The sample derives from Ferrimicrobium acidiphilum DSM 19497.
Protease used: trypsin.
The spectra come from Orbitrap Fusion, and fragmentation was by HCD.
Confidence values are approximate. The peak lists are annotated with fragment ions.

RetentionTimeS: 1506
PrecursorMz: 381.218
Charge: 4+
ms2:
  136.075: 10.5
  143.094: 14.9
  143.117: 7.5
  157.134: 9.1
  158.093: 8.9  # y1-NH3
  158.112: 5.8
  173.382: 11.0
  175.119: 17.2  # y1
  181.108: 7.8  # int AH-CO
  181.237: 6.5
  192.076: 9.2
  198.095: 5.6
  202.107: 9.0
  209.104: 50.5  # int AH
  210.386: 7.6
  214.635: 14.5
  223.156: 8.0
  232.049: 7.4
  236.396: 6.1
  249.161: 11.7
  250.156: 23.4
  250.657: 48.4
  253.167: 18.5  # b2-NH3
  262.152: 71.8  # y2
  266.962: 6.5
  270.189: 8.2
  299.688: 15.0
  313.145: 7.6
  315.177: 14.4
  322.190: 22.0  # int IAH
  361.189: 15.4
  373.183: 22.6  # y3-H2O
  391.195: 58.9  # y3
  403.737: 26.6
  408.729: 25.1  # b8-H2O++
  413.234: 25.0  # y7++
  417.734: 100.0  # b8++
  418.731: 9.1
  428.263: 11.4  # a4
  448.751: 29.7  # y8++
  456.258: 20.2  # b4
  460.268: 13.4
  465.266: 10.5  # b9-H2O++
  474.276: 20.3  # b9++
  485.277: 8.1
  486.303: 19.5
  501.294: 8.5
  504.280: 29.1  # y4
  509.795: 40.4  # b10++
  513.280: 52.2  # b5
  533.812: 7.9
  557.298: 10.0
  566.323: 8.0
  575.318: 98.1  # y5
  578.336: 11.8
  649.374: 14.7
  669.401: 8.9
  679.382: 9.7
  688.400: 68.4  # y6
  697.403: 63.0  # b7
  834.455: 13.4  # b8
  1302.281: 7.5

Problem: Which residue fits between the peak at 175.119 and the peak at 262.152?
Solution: The distance between the peaks is 87.033, which fits the residue mass of serine (S), 87.032.

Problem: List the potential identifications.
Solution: LRGEGIAHIALESR
Reliability: 99%
Also possible: none in contention